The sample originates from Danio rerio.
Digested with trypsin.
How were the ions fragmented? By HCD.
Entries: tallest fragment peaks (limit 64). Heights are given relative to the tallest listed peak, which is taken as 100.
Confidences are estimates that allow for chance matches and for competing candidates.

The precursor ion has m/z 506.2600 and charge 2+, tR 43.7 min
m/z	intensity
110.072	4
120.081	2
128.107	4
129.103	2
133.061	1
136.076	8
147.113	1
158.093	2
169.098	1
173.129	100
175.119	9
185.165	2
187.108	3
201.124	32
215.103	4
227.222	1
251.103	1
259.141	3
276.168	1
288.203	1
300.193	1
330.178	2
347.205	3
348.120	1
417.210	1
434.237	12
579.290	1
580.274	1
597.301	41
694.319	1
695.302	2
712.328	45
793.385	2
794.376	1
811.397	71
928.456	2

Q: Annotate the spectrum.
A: {"136.076": "imm Y", "158.093": "y1-NH3", "173.129": "a2", "175.119": "y1", "187.108": "internal-VD-CO", "201.124": "b2", "215.103": "internal-VD", "251.103": "internal-YS", "259.141": "y2-NH3", "276.168": "y2", "300.193": "b3", "330.178": "y3-NH3", "347.205": "y3", "417.210": "y4-NH3", "434.237": "y4", "579.290": "y5-H2O", "580.274": "y5-NH3", "597.301": "y5", "694.319": "y6-H2O", "695.302": "y6-NH3", "712.328": "y6", "793.385": "y7-H2O", "794.376": "y7-NH3", "811.397": "y7"}

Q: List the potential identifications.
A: SIVDYSATR [near certain]

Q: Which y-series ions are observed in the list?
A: y1, y2, y3, y4, y5, y6 and y7.

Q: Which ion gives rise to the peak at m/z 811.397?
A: The peak at m/z 811.397 belongs to y7, i.e. the last 7 residues (VDYSATR), charge 1+.